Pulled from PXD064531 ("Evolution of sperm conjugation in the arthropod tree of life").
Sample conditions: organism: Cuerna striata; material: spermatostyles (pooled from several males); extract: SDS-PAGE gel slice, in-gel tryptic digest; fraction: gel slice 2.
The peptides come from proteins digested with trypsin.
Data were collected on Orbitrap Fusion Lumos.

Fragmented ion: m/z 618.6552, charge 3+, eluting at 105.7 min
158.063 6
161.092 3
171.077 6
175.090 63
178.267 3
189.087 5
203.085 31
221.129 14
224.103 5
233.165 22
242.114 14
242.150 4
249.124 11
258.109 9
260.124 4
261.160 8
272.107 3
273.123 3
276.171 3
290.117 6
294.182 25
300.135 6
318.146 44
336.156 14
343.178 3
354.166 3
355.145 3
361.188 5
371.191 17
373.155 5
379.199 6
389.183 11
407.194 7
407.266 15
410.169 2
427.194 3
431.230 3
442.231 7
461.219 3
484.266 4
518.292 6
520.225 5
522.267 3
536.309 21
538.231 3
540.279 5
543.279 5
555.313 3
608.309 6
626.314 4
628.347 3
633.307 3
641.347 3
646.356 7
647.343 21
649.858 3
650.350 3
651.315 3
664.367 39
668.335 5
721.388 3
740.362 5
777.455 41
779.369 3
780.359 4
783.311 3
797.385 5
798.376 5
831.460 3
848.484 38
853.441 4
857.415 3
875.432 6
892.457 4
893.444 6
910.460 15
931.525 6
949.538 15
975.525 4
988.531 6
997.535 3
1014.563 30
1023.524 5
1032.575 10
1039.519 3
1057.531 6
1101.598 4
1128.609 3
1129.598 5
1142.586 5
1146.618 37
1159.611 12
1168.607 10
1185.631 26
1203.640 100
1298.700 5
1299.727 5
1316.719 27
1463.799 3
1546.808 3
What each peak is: 294.182 (y2+ +FK); 407.266 (y3+ +L); 536.309 (y4+ +E); 664.367 (y5+ +Q); 777.455 (y6+ +I); 848.484 (y7+ +A); 949.538 (y8+ +T); 1032.575 (y9+ +T(-18.01)); 1146.618 (y10+ +N); 1203.640 (y11+ +G); 1316.719 (y12+ +I); 1463.799 (y13+ +F); 203.085 (b2+ +MA); 290.117 (b3+ +S); 538.231 (b5+ +TF); 651.315 (b6+ +I); 276.171 (y2-H2O+); 646.356 (y5-H2O+); 647.343 (y5-NH3+); 831.460 (y7-NH3+); 931.525 (y8-H2O+); 1014.563 (y9-H2O+); 1128.609 (y10-H2O+); 1129.598 (y10-NH3+); 1185.631 (y11-H2O+); 649.858 (y12-H2O++); 650.350 (y12-NH3++); 853.441 (y16-NH3++); 272.107 (b3-H2O+); 373.155 (b4-H2O+); 520.225 (b5-H2O+); 633.307 (b6-H2O+); 175.090 (a2+); 161.092 (int ST-CO); 171.077 (int ST-H2O); 189.087 (int ST); 221.129 (int TF-CO); 233.165 (int FI-CO); 242.114 (int AST-H2O); 242.150 (int IQ); 249.124 (int TF); 258.109 (int QE); 260.124 (int AST); 261.160 (int FI); 318.146 (int STF-H2O); 336.156 (int STF); 371.191 (int IQE); 407.194 (int ASTF); 442.231 (int AIQE)
Ranking:
1) MASTFIGNT(-18.01)TAIQELFK	85%
Mass error: +2.4 ppm
Intensity explained: 77%
Measured neutral mass: 1852.944 Da
Stretches of unproven order: M1-A2, F16-K17